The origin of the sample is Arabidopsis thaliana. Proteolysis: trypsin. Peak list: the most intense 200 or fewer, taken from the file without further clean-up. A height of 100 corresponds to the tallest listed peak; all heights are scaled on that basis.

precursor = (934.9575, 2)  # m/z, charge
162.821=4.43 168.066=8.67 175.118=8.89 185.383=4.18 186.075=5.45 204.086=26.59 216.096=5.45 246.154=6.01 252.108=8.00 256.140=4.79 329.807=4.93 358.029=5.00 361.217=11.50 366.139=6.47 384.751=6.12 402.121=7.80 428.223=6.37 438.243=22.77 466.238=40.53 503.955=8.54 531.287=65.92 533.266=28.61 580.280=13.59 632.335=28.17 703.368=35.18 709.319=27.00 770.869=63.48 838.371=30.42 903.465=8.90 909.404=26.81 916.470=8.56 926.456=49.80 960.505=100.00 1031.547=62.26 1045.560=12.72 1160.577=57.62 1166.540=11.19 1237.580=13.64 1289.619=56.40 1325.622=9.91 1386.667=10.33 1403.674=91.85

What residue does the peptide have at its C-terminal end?
R, arginine.

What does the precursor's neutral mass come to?
1867.900 Da, from (m/z − 1.00728) × 2.

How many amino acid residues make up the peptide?
A total of 19 residues.

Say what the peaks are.
175.118 = y1 +R, 246.154 = y2 +A, 531.287 = y5 +PTS, 632.335 = y6 +T, 703.368 = y7 +A, 960.505 = y10 +GSL, 1031.547 = y11 +A, 1160.577 = y12 +E, 1289.619 = y13 +E, 1403.674 = y14 +N, 770.869 = y15++ +H, 216.096 = b3 +TGG, 466.238 = b5 +LH, 580.280 = b6 +N, 709.319 = b7 +E, 838.371 = b8 +E, 909.404 = b9 +A, 1166.540 = b12 +GSL, 1237.580 = b13 +A, 1386.667 = y14-NH3, 438.243 = a5, 926.456 = parent-NH3++, 252.108 = internal-HN

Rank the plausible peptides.
TGGLHNEEAGSLATPTSAR (99%)